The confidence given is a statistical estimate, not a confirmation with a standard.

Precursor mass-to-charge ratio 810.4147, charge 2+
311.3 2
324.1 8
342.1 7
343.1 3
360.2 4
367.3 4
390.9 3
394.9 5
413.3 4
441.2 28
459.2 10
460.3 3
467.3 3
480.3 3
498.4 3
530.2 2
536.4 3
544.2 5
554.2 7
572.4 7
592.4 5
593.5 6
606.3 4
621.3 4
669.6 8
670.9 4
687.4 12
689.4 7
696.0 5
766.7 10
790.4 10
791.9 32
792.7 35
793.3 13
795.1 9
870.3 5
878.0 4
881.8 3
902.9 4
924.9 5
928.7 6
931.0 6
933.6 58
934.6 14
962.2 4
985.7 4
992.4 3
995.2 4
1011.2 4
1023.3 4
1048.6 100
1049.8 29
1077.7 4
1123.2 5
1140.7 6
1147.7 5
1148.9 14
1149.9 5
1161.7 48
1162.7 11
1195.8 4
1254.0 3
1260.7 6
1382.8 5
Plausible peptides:
1. ETEVIDPQDLLEGR[Label:13C(6)], 0.99
Monoisotopic mass: 1618.8146 Da
Bonds covered: 8 of 13
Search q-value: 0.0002
Source protein: Syndecan-4 (SDC4, P31431)
Position in protein: 23-36
Measured neutral mass: 1618.815 Da
Order not fixed by the main ion series: E1-E3, P7-D9, G13-R14
Peak labels: y3 +EGR[Label:13C(6)] 367.3, y4 +L 480.3, y5 +L 593.5, y8 +PQD 933.6, y8 2+ 467.3, y9 +D 1048.6, y10 +I 1161.7, y11 +V 1260.7, b3 +ETE 360.2, b4 +V 459.2, b5 +I 572.4, b6 +D 687.4, b10 1140.7, b12 +LE 1382.8, b3-H2O 342.1, b4-H2O 441.2, b4 M+1 460.3, y8 M+1 934.6, y10 M+1 1162.7

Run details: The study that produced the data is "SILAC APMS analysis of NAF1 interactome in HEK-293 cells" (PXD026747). The sample was taken from Homo sapiens. Recorded for this sample: strain: Flp-In T-REx 293; material: cells; time: 3 h induction. Protease for the digest: trypsin. Data were collected on LTQ Orbitrap Elite. Expect fragment mass errors of up to 0.5 m/z.